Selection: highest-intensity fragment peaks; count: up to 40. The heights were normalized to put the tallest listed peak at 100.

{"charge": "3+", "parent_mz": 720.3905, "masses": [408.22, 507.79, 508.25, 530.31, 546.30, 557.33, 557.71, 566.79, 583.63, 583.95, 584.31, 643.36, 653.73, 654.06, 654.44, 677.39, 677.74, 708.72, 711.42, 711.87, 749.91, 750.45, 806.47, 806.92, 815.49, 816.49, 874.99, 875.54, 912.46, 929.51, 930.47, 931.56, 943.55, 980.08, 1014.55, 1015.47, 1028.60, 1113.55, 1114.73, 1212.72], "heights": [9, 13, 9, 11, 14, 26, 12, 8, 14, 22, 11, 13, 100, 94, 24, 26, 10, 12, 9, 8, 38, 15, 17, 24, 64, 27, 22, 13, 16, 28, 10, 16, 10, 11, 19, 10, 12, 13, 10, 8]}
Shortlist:
1. EAPIHISNVAVVNPATGKADR 99%
Elemental formula: C93H155N29O30 | Monoisotopic mass: 2158.1495 Da | Explained intensity: 65% | Backbone bonds with an ion: 10 of 20 | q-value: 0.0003 | From protein: Large ribosomal subunit protein uL24 (rplX, A0A1E7YQM7)
Peak annotations:
| m/z | ion |
|---|---|
| 408.22 | y8++ |
| 507.79 | b10-H2O++ |
| 530.31 | b5-H2O |
| 546.30 | y5 |
| 557.33 | b11-H2O++ |
| 566.79 | b11++ |
| 583.95 | y17+++ |
| 643.36 | b6-H2O |
| 653.73 | y19+++ |
| 677.74 | y20+++ |
| 749.91 | y15++ |
| 806.47 | y16++ |
| 815.49 | y8 |
| 816.49 | y8 isotope |
| 874.99 | y17++ |
| 912.46 | y9-NH3 |
| 929.51 | y9 |
| 930.47 | y9 isotope |
| 931.56 | y18++ |
| 943.55 | b9-H2O |
| 980.08 | y19++ |
| 1014.55 | b10-H2O |
| 1015.47 | b10-H2O isotope |
| 1028.60 | y10 |
| 1212.72 | b12-H2O |

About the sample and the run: The sample analysed here came from Acidithiobacillus caldus. Sample conditions: material: planktonic cells. Protein cleavage by trypsin. Recorded on LTQ Orbitrap Elite. Fragments were measured at unit resolution, so match them within 0.5 m/z.